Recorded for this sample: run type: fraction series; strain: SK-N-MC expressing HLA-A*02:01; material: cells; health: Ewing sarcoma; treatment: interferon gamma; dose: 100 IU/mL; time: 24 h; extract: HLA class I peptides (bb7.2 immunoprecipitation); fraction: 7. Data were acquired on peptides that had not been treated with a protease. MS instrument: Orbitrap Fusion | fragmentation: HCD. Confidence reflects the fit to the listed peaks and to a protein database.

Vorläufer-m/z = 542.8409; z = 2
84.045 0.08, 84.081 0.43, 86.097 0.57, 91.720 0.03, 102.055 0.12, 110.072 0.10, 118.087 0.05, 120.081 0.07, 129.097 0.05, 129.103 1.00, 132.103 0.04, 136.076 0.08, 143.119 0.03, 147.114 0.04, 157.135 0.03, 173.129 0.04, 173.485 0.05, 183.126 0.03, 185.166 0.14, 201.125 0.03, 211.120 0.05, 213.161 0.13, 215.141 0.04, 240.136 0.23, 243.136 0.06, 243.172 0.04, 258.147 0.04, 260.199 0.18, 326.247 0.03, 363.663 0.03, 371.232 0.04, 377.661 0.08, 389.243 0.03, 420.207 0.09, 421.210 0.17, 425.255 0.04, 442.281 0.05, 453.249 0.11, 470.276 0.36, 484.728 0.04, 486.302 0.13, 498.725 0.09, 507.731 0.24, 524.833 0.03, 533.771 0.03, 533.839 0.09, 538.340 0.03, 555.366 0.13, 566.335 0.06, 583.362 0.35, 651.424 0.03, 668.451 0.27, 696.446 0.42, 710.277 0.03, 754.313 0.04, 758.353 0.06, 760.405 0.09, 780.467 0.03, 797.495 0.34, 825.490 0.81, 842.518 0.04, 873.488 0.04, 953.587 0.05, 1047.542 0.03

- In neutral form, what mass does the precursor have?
  The m/z less the proton mass (1.00728), all multiplied by 2, is 1083.667 Da.

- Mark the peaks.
  y(1) +L = 132.103, y(2) +K = 260.199, y(3) +E = 389.243, b(4) = 470.276, b(5) +L = 583.362, b(6) +L = 696.446, b(7) +E = 825.490, b(8) +K = 953.587, y(2)-NH3 = 243.172, y(3)-H2O = 371.232, b(2)-NH3 = 211.120, b(4)-NH3 = 453.249, b(5)-NH3 = 566.335, a(4) = 442.281, a(5) = 555.366, a(6) = 668.451, a(7) = 797.495, parent-H2O 2+ = 533.839, immonium E-H2O = 84.045, immonium K-NH3 = 84.081, immonium L/I = 86.097, immonium E = 102.055

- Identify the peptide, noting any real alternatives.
  RAIELLEKL
How sure: 0.99

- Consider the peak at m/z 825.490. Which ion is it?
  mz=825.490; ion=b(7); description=the first 7 residues (RAIELLE), charge 1+

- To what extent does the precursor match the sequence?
  m/z (calc) = 542.8399; error = +1.9 ppm.